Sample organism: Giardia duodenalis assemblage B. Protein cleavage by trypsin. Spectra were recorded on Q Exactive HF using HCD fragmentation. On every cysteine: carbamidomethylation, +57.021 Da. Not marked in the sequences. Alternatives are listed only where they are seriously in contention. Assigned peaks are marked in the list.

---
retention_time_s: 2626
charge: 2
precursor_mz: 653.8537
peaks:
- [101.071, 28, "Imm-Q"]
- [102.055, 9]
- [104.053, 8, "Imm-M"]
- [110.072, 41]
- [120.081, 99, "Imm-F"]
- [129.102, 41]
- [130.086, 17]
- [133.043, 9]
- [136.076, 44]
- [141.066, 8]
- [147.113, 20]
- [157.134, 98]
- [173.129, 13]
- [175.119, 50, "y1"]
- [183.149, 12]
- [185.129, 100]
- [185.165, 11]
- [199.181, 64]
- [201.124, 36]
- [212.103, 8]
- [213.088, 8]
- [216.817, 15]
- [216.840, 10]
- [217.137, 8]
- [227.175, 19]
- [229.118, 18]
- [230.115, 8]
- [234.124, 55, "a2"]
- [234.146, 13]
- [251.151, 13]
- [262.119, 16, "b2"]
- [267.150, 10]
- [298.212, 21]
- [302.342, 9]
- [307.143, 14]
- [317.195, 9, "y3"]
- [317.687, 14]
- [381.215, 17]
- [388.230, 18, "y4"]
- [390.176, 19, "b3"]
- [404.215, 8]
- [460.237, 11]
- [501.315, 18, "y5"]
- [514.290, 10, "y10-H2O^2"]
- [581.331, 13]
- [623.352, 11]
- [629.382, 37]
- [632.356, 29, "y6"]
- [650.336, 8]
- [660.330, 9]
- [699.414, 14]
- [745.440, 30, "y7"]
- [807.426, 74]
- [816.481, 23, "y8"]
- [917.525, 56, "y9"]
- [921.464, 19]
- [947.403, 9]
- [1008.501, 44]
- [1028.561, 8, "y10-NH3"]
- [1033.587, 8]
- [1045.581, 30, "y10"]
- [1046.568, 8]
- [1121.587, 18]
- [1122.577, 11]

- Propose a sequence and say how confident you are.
  #1 NFQTALMIAAAR	99%

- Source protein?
  Ankyrin repeat protein (QR46_2434, A0A132NV37), residues 95 to 106.